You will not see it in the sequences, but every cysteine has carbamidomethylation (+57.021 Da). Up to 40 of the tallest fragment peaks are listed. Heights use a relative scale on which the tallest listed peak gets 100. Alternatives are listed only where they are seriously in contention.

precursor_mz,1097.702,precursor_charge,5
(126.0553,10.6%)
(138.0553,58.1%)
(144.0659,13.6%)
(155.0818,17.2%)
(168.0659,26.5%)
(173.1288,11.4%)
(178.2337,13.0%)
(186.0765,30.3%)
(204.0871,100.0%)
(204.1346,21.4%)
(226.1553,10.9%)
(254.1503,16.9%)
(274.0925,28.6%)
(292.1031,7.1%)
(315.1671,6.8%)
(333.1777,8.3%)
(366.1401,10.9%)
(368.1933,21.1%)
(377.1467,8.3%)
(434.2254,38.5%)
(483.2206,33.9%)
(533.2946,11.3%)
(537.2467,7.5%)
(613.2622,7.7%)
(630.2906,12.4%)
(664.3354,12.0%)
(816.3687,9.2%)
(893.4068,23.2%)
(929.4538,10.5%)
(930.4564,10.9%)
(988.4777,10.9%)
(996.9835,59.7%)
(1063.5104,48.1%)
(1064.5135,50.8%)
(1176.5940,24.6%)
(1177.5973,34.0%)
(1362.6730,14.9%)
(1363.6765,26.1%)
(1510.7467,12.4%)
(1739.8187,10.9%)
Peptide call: no reliable match
Measured neutral mass: 5483.474 Da

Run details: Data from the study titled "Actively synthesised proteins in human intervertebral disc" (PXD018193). Organism(s): Homo sapiens. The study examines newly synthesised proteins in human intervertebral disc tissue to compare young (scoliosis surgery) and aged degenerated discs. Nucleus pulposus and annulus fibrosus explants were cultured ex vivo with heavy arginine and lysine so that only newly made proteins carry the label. Sample details: material: annulus fibrosus; clinical group: adolescent idiopathic scoliosis (young, non-degenerated); treatment: ex vivo explant culture with heavy arginine and lysine in hypoxia (1% oxygen); time: 7 days; medium: arginine- and lysine-free alpha-MEM with 10% dialysed FBS, Arg6 and Lys4. The proteins underwent trypsin digestion. MS instrument: Orbitrap Fusion Lumos | fragmentation: HCD.